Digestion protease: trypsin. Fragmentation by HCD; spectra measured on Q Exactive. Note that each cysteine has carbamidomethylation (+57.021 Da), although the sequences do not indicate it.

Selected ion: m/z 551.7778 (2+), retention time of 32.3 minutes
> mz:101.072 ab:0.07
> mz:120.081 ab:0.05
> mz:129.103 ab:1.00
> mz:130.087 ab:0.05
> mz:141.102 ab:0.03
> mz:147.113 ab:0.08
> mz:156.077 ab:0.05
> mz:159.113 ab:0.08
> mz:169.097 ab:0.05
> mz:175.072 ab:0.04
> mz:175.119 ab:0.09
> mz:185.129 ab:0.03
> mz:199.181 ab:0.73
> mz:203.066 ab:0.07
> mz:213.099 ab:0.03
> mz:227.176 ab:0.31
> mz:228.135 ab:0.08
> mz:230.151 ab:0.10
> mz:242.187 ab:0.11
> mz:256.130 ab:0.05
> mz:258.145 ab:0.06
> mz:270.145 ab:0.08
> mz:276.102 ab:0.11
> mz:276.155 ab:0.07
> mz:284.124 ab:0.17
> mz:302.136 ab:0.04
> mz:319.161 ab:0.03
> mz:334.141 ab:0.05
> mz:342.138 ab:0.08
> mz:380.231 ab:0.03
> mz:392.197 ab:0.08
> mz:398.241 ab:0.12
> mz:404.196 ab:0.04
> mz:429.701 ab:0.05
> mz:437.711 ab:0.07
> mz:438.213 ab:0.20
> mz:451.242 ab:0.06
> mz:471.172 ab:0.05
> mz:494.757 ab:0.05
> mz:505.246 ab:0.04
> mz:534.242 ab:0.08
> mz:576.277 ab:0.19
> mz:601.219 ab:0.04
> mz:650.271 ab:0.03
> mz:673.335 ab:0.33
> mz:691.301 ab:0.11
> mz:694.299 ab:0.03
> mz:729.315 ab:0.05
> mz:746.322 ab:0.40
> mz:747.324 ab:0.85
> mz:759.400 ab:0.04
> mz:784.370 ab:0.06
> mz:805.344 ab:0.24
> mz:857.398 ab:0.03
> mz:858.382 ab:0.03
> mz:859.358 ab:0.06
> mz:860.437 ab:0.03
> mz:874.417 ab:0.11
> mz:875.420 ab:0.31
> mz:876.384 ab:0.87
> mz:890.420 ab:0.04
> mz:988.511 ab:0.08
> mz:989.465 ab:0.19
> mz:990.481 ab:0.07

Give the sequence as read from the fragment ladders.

The precursor ion (m/z 551.7778, charge 2+) has a neutral mass of 1101.541 Da.

Take water plus a proton (19.018) as the start and read the y series from the C-terminus:
y1 175.119: +156.101 = R
y? 576.277: +401.158 = a gap that this step does not resolve
y? 691.301: +115.024 = D
y? 805.344: +114.043 = N
y? 876.384: +71.040 = A
y? 989.465: +113.081 = L/I
From the last y ion to the intact peptide (MH+): 113.08 = L/I

What the steps support is LLAND(401.158 Da)R; they leave the rest open. Any L could be I.

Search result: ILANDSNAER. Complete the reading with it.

SNAE weighs 401.155, for the gap of 401.158.
The whole peptide comes to 1101.541 Da, against 1101.541 measured.

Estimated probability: 99%
Peaks accounted for:
175.119  y1
199.181  a2
227.176  b2
576.277  y5
691.301  y6
805.344  y7
859.358  y8-NH3
876.384  y8
989.465  y9